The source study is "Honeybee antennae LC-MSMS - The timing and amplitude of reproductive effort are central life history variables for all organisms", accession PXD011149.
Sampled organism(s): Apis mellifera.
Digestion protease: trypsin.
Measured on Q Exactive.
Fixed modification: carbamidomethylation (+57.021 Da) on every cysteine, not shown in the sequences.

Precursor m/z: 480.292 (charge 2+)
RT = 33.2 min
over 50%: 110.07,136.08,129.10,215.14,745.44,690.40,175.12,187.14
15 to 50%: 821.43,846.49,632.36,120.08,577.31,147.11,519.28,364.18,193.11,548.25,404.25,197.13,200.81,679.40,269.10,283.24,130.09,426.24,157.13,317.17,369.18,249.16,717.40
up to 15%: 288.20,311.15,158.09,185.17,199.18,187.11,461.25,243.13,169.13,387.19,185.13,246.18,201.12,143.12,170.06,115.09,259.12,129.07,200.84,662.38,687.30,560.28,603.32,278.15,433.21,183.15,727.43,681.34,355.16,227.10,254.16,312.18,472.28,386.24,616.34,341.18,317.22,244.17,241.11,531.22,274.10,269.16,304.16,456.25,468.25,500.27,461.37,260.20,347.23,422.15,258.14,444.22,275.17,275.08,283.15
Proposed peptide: ITLLDGTVK 99%
Mods: none; Formula: C43H78N10O14; Calculated monoisotopic mass: 958.5699 Da; Backbone bonds with an ion: 8 of 8; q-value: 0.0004; Source protein: Moesin/ezrin/radixin homolog 1 (LOC408792, A0A7M7L620)
Peak assignments:
129.10,y1-H2O
130.09,y1-NH3
147.11,y1
187.14,a2
197.13,b2-H2O
215.14,b2
246.18,y2
258.14,int(GTV)
274.10,int(DGT)
347.23,y3
386.24,y4-H2O
387.19,int(LDGT)
404.25,y4
519.28,y5
632.36,y6
727.43,y7-H2O
745.44,y7
846.49,y8